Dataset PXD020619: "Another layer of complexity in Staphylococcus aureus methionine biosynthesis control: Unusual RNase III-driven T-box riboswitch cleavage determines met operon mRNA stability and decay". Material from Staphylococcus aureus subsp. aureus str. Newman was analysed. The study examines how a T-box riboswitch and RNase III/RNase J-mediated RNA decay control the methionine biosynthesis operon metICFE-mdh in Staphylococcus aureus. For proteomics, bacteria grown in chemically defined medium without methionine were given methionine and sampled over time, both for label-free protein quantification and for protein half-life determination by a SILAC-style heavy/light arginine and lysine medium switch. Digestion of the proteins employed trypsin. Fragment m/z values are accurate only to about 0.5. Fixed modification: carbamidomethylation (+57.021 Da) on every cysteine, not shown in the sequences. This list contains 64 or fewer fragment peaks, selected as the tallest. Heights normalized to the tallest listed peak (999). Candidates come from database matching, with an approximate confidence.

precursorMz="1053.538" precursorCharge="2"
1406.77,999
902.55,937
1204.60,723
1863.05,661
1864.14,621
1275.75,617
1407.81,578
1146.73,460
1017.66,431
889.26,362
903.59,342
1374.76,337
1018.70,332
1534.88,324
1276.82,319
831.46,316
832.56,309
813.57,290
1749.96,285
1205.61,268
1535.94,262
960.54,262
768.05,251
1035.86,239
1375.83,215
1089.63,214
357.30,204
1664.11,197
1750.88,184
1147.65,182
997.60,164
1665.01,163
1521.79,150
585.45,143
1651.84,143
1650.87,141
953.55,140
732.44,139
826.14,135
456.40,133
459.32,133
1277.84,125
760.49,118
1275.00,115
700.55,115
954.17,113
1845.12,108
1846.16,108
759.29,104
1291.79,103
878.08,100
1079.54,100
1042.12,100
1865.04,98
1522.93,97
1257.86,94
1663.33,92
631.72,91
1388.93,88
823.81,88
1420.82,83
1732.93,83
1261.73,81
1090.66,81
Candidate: ISEIEKMEEDGLFEVLPK
Posterior probability: 99%
Mods: none
Formula: C94H152N20O32S
Monoisotopic mass: 2105.0602 Da
Intensity explained: 81%
Backbone bonds with an ion: 14 of 17
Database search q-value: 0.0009
Source protein: Small ribosomal subunit protein uS2 (rpsB, A6QGF6)
Location: 114-131
Stretches of unproven order: I1-S2, I4-E5, P17-K18
Fragment matches:
1406.77,999 "y12+"
902.55,937 "y8+"
1204.60,723 "b10+"
1863.05,661 "b16+"
1864.14,621 "b16+ iso1"
1275.75,617 "y11+"
1407.81,578 "y12+ iso1"
1146.73,460 "y10+"
1017.66,431 "y9+"
889.26,362 "y15++"
903.59,342 "y8+ iso1"
1374.76,337 "b12+"
1018.70,332 "y9+ iso1"
1534.88,324 "y13+"
1276.82,319 "y11+ iso1"
831.46,316 "b7+"
832.56,309 "?"
813.57,290 "b7-H2O+"
1749.96,285 "b15+"
1205.61,268 "b10+ iso1"
1535.94,262 "y13+ iso1"
960.54,262 "b8+"
768.05,251 "y13++"
1035.86,239 "?"
1375.83,215 "b12+ iso1"
1089.63,214 "b9+"
357.30,204 "y3+"
1664.11,197 "?"
1750.88,184 "b15+ iso1"
1147.65,182 "y10+ iso1"
997.60,164 "?"
1665.01,163 "?"
1521.79,150 "b13+"
585.45,143 "y5+"
1651.84,143 "b14+ iso1"
1650.87,141 "b14+"
953.55,140 "y16++"
732.44,139 "y6+"
826.14,135 "b14++"
456.40,133 "y4+"
459.32,133 "?"
1277.84,125 "?"
760.49,118 "?"
1275.00,115 "?"
700.55,115 "b6+"
954.17,113 "?"
1845.12,108 "?"
1846.16,108 "?"
759.29,104 "?"
1291.79,103 "?"
878.08,100 "?"
1079.54,100 "?"
1042.12,100 "?"
1865.04,98 "?"
1522.93,97 "b13+ iso1"
1257.86,94 "?"
1663.33,92 "?"
631.72,91 "?"
1388.93,88 "?"
823.81,88 "?"
1420.82,83 "?"
1732.93,83 "b15-NH3+"
1261.73,81 "b11+"
1090.66,81 "b9+ iso1"